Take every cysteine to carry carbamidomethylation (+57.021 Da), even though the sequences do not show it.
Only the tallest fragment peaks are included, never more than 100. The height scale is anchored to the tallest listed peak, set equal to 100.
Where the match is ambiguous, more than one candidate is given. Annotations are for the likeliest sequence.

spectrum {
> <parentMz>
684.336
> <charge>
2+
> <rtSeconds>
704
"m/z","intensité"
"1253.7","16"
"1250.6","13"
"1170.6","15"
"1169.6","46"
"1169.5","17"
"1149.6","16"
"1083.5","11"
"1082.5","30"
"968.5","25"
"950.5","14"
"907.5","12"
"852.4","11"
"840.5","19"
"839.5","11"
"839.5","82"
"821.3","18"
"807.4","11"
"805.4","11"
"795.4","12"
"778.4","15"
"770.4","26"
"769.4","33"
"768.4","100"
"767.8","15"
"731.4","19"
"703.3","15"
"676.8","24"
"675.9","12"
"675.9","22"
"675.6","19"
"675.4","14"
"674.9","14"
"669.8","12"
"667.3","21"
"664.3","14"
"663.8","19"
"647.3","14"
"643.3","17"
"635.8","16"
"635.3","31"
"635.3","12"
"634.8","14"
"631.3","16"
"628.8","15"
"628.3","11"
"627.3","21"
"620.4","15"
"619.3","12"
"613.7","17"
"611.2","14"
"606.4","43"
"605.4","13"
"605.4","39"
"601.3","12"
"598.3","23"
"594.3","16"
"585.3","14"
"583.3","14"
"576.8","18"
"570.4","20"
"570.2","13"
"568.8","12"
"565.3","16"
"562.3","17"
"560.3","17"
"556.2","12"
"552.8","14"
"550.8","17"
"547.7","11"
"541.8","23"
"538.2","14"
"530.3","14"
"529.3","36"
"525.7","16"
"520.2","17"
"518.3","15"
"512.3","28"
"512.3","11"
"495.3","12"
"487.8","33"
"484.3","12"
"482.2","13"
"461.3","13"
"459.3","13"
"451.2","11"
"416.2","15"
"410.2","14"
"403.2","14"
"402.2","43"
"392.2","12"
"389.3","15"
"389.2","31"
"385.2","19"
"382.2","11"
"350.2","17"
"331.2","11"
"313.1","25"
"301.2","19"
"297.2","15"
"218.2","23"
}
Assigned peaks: b4-H2O at 382.2, y3 at 389.2, b5-NH3 at 512.3, y4 at 518.3, b5 at 529.3, b5 13C at 530.3, y9++ at 541.8, b6-NH3 at 583.3, y10++ at 585.3, y5 at 605.4, y11++ at 634.8, p-H2O++ at 675.6, y6 at 768.4, y6 13C at 769.4, y7 at 839.5, y8-H2O at 950.5, y8 at 968.5, y9 at 1082.5, y9 13C at 1083.5, y10 at 1169.6, y10 13C at 1170.6, y11-H2O at 1250.6
Call: VVSNEAYSELEK
Certainty: almost certain
PTMs: none | Chemical formula: C59H94N14O23 | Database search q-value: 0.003 | Protein's organism: Saccharomyces cerevisiae | Measured neutral mass: 1366.657 Da | Termini: one end was not made by the enzyme | Stretches of unproven order: L10-K12

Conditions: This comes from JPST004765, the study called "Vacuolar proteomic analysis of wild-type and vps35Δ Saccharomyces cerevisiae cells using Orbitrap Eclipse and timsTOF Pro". In terms of species, the sample is from Saccharomyces cerevisiae. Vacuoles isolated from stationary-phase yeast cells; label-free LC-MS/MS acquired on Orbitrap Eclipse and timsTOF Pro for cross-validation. Sample details: strain: BY4741; material: isolated vacuoles; genotype: vps35 deletion; time: stationary phase. The protein sample was treated with trypsin for digestion. Fragment masses are of low resolution, good to about 0.5 m/z.